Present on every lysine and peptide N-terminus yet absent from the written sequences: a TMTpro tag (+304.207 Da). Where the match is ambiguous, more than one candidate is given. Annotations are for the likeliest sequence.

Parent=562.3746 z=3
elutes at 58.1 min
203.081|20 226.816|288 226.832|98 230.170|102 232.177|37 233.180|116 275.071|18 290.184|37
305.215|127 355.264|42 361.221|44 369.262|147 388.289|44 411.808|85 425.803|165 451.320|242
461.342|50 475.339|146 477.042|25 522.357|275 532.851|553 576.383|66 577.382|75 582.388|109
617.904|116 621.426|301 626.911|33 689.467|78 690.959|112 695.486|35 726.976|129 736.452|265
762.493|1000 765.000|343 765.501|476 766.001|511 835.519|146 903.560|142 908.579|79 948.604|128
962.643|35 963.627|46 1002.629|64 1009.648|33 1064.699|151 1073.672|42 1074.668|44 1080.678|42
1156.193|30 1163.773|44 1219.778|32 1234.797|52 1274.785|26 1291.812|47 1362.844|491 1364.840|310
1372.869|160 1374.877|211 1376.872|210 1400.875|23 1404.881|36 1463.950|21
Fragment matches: {"tag ion": 305.215, "b1^2+": 369.262, "b2^2+": 425.803, "y1": 451.320, "b3^2+": 475.339, "y2": 522.357, "b4^2+": 532.851, "b5^2+": 582.388, "b6^2+": 617.904, "y3": 621.426, "y4": 736.452, "y5": 835.519, "y6": 948.604, "b4": 1064.699, "b5": 1163.773, "b6": 1234.797}
Call: KLVDVAK
Probability: 99%
Molecular formula: C59[13C]21H140N12[15N]6O19 | Precursor mass error: -2.9 ppm | Explained intensity: 33% | Cleavages seen: 6 of 6 | Observed mass: 1684.102 Da | Order taken from the database: none

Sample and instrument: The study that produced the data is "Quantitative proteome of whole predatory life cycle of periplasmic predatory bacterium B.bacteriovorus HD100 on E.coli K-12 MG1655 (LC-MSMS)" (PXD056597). The sample is from Bdellovibrio bacteriovorus HD100. Digestion: trypsin. Recorded on Orbitrap Fusion Lumos.